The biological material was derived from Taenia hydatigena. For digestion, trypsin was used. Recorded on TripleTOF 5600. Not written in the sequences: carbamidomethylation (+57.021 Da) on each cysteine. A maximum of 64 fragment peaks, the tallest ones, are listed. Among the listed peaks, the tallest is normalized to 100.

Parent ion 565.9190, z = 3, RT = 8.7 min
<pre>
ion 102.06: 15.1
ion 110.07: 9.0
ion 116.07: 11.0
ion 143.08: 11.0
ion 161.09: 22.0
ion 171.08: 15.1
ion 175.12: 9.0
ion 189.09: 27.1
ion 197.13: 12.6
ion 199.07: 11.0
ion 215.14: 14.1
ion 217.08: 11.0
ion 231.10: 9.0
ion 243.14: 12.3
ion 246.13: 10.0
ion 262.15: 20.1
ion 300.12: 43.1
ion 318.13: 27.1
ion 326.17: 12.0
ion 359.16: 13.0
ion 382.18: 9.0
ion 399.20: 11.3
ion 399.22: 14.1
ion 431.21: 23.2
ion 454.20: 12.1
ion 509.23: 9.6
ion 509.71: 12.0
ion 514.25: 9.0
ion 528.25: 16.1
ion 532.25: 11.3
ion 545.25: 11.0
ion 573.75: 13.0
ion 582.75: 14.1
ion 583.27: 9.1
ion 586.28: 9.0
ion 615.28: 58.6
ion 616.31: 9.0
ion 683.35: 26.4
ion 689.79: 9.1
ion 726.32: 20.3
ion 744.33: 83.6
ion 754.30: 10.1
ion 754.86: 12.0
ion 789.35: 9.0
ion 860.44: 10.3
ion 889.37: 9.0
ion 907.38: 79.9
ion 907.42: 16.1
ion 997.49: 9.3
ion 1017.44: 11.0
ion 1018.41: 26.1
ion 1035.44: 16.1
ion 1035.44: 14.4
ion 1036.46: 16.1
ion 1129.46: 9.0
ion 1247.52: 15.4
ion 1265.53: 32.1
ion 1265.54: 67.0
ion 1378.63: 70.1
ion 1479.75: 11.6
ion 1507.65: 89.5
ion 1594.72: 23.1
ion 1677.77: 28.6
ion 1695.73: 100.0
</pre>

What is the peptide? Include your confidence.
TSELTEQYESEHSR - 99%

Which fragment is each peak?
imm(E) = 102.06; imm(H) = 110.07; a2 = 161.09; b2-H2O = 171.08; y1 = 175.12; b2 = 189.09; int. SE-H2O = 199.07; int. SE = 217.08; int. TE = 231.10; int. EL = 243.14; y2 = 262.15; b3-H2O = 300.12; b3 = 318.13; int. TEQ = 359.16; y3-NH3 = 382.18; y3 = 399.20; b4 = 431.21; y7²⁺ = 454.20; y8-H2O²⁺ = 509.23; y8-NH3²⁺ = 509.71; b5-H2O = 514.25; y4 = 528.25; b5 = 532.25; y9-H2O²⁺ = 573.75; y9²⁺ = 582.75; y5 = 615.28; y6-H2O = 726.32; y6 = 744.33; b7 = 789.35; y7-H2O = 889.37; y7 = 907.38; y8-H2O = 1017.44; y8-NH3 = 1018.41; y8 = 1035.44; y10-H2O = 1247.52; y10 = 1265.54; y11 = 1378.63; y12 = 1507.65; y13 = 1594.72; precursor = 1695.73

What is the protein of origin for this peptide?
Paramyosin (TcWFU_010254, A0ABR4QIL2, Taenia crassiceps), residues 317 to 330 (not unique: other genes encoding it, 1).